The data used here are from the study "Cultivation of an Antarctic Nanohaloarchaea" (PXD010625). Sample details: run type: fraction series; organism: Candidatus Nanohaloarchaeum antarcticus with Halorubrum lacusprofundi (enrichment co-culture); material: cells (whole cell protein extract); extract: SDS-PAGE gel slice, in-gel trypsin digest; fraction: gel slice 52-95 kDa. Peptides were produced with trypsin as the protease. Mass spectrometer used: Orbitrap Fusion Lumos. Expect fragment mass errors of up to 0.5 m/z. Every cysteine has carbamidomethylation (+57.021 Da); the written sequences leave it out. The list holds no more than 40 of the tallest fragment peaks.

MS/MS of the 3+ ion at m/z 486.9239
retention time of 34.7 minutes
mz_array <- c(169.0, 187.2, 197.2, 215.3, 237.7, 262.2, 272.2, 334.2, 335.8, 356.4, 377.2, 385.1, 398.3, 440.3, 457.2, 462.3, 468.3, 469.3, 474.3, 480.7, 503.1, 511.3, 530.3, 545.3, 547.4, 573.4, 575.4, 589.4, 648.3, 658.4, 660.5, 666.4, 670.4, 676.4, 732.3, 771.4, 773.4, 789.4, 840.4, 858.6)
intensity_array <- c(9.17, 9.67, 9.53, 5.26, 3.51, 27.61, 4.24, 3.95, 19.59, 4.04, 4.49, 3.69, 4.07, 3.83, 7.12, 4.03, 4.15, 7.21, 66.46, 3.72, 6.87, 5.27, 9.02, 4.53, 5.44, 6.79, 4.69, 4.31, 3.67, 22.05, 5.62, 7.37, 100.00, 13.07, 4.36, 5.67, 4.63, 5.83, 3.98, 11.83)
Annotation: 187.2 -> a2, 197.2 -> b2-H2O, 215.3 -> b2, 237.7 -> y4++, 262.2 -> y2, 334.2 -> a3, 335.8 -> y6++, 377.2 -> y3, 457.2 -> y4-NH3, 474.3 -> y4, 530.3 -> b5-H2O, 573.4 -> y5, 658.4 -> b7-H2O, 670.4 -> y6, 676.4 -> b7, 771.4 -> b8-H2O, 789.4 -> b8, 840.4 -> y8
Best candidate: TIFADAGIPVPDSR, 99%
PTMs: none
Molecular formula: C65H103N17O21
Precursor mass error: -1.1 ppm
Intensity explained: 73%
Order not shown by the fragments: T1-I2, F3-A6, S13-R14